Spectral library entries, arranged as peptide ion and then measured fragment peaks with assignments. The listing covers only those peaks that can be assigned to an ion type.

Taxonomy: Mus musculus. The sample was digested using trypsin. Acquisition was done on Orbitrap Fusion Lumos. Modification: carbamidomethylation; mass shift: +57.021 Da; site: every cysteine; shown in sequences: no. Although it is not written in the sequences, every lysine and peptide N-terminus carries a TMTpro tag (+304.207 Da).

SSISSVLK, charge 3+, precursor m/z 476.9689
305.214	21	whole tag
392.246	16	b1
451.281	5	a2
451.319	100	y1
461.267	13	b2-H2O
479.278	50	b2
564.367	9	a3
564.403	47	y2
592.362	16	b3
661.383	18	b4-H2O
679.393	16	b4
738.430	7	a5
748.414	39	b5-H2O
766.425	20	b5
Probability: 99%

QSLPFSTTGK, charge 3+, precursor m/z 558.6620
120.080	35	immonium F
217.133	32	int. PF-CO
235.107	7	int. FS
245.128	16	int. PF
305.214	32	whole tag
314.149	14	int. PFS-H2O
332.160	8	int. PFS
433.272	34	b1
451.319	91	y1
492.309	10	a2
502.293	27	b2-H2O
508.340	65	y2
520.304	80	b2
605.393	31	a3
609.388	27	y3
615.377	23	b3-H2O
633.388	100	b3
710.435	9	y4
713.414	18	b4-NH3
797.466	11	y5
Probability: 99%

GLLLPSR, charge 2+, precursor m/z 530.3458
175.119	94	y1
305.214	54	whole tag
342.177	73	y3-NH3
359.204	41	y3
362.236	18	b1
475.320	67	b2
521.341	18	prec-H2O^2
588.404	100	b3
701.488	71	b4
Probability: 95%